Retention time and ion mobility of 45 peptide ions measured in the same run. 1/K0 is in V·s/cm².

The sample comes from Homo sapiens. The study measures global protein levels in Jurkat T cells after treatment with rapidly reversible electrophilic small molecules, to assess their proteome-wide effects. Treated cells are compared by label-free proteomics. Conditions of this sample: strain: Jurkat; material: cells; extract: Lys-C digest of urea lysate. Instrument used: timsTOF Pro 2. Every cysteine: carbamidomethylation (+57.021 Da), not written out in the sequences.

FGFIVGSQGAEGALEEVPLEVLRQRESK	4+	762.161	44.4	0.987
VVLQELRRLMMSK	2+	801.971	35.9	1.092
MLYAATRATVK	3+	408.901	21.2	0.748
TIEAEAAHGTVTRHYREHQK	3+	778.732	14.9	0.959
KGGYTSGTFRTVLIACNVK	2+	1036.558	28.8	1.193
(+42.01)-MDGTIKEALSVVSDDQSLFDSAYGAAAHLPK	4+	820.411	55.1	1.068
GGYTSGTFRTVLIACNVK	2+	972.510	32.0	1.239
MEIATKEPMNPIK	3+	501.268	26.1	0.805
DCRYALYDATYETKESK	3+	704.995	26.3	0.962
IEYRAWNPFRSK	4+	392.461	29.8	0.727
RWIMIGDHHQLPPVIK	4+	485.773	30.5	0.820
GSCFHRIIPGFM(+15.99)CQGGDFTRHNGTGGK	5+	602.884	25.7	0.882
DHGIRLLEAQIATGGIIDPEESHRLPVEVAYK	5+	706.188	38.6	0.964
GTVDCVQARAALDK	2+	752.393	21.7	1.041
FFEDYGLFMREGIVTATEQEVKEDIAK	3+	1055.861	46.2	1.233
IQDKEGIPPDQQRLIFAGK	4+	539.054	28.1	0.884
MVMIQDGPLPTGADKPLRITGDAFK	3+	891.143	36.3	0.962
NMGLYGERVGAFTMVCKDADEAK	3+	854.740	32.2	1.078
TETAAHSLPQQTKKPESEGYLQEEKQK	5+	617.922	18.6	0.899
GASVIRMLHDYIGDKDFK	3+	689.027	36.1	0.937
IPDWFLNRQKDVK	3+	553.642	30.0	0.806
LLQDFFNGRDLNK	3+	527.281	34.7	0.786
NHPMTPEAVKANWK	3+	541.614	22.2	0.880
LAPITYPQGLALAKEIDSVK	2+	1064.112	41.0	1.273
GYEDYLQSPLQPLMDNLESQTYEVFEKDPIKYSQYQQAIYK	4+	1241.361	52.7	1.022
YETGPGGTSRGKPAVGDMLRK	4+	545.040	20.6	0.848
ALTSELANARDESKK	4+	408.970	20.0	0.709
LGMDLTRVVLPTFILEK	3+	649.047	48.7	0.927
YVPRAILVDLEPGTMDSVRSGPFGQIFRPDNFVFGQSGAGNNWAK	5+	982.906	47.3	1.149
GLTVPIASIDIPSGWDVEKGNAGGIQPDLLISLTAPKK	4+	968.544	48.7	1.188
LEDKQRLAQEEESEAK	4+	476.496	17.3	0.809
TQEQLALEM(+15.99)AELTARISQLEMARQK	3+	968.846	45.5	1.185
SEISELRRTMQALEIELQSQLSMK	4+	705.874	51.3	0.907
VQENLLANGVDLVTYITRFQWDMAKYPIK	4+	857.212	56.4	1.047
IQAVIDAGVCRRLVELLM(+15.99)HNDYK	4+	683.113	42.9	0.904
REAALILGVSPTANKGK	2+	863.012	25.3	1.153
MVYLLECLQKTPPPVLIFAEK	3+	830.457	49.5	1.086
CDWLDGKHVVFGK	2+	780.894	30.7	1.062
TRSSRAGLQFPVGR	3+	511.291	23.2	0.840
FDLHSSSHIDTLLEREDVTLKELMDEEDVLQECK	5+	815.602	45.2	1.005
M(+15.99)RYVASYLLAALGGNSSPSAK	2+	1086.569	39.8	1.227
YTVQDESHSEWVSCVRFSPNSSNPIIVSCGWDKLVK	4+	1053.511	39.8	1.226
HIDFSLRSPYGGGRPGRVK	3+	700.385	24.3	0.922
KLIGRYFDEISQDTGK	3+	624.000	28.6	0.883
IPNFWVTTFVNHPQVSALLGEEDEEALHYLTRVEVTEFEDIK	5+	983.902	55.0	1.112